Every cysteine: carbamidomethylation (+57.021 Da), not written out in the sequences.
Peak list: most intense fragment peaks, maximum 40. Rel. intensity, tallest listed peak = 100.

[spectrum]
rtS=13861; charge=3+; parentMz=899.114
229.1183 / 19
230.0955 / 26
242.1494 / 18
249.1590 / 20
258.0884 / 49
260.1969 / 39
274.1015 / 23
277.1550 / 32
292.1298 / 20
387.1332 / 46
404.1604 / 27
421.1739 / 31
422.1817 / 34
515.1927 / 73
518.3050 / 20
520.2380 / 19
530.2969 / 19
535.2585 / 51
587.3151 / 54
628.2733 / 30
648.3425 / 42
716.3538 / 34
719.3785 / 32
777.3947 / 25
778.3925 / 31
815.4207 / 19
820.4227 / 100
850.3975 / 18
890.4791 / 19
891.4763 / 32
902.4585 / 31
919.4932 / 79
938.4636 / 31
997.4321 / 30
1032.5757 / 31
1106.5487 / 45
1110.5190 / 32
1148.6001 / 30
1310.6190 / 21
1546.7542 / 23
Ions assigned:
- 260.1969: y2
- 535.2585: y4
- 648.3425: y5
- 719.3785: y6
- 820.4227: y7
- 919.4932: y8
- 1032.5757: y9
- 1546.7542: y13
- 277.1550: b2
- 518.3050: b4
- 938.4636: b7
- 1148.6001: b9
- 902.4585: y8-NH3
- 716.3538: y12-H2O(2+)
- 249.1590: a2
- 229.1183: DI internal
- 242.1494: LQ internal
- 292.1298: QY internal
- 387.1332: PCE internal
- 421.1739: YQE internal
- 515.1927: PCEQ internal
- 628.2733: PCEQL internal
Best hit: YLLQYQEPIPCEQLVTALCDIK at M+1 [75%]; alternatively YLLQYQEPIPCEQ[Deamidated]LVTALCDIK [10%]
Protein: Proteasome subunit alpha type-4 (PSMA4, P25789)
Species: Homo sapiens
Neutral mass: 2694.320 Da (M+1 peak)

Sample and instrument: Sampled organism(s): Homo sapiens. Conditions of this sample: material: cell line; strain: OVCAR3. Proteolytic enzyme: trypsin. The peptide ions were fragmented by HCD.